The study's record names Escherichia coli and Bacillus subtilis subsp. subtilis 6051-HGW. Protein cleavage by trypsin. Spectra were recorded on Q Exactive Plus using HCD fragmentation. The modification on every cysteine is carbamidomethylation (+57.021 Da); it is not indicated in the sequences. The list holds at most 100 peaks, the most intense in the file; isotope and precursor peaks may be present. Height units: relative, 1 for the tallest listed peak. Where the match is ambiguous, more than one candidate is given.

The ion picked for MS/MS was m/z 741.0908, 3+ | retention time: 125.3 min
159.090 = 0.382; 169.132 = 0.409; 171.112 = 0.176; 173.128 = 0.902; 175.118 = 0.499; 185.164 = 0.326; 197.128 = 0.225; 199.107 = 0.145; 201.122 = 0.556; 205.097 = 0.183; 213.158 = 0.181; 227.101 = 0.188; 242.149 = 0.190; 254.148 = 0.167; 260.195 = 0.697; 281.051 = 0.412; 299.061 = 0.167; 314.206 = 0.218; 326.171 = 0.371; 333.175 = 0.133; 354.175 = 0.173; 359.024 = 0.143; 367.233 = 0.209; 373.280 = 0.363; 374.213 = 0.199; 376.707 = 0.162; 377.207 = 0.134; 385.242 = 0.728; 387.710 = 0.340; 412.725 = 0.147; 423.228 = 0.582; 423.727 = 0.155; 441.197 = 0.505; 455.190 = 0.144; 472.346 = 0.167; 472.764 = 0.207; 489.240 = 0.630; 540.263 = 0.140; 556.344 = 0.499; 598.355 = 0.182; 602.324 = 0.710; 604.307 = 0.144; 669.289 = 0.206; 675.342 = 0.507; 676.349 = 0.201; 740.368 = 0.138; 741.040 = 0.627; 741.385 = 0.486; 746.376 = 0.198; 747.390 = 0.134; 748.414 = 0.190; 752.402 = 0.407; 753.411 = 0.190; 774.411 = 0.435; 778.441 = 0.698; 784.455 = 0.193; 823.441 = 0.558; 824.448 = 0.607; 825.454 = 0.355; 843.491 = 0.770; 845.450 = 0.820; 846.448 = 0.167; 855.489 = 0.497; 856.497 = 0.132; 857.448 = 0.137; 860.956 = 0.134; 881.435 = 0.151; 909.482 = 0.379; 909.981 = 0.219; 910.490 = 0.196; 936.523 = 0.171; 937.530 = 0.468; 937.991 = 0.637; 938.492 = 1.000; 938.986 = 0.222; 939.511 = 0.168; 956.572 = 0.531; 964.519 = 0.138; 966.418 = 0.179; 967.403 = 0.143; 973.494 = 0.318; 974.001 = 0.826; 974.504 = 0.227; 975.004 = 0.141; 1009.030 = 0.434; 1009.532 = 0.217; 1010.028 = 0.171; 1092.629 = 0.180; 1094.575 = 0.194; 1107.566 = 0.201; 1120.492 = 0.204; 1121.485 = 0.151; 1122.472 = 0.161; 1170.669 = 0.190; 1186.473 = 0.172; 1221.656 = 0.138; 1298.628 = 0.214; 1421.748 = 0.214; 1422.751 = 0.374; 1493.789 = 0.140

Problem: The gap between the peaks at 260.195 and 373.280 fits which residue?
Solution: The peaks are 113.085 apart, matching leucine or isoleucine (L/I) with residue mass 113.084.

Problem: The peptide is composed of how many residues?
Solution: 21 residues in total.

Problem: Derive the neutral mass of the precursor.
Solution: Multiplying (m/z − 1.00728) by 3 gives a neutral mass of 2220.251 Da.

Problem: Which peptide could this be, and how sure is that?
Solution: TVLALPMPEVDVLNGGLEILK
Estimated probability: 99%
Lower-ranked matches: nothing close

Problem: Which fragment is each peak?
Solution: 173.13 a2 | 201.12 b2 | 260.20 y2 | 314.21 b3 | 367.23 b4-H2O | 373.28 y3 | 385.24 b4 | 748.41 y14 2+ | 843.49 y8 | 956.57 y9 | 1170.67 y11

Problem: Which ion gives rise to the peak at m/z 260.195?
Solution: Assignment for m/z 260.195: y2, i.e. the last 2 residues (LK), charge 1+.

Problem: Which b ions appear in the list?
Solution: b2, b3 and b4.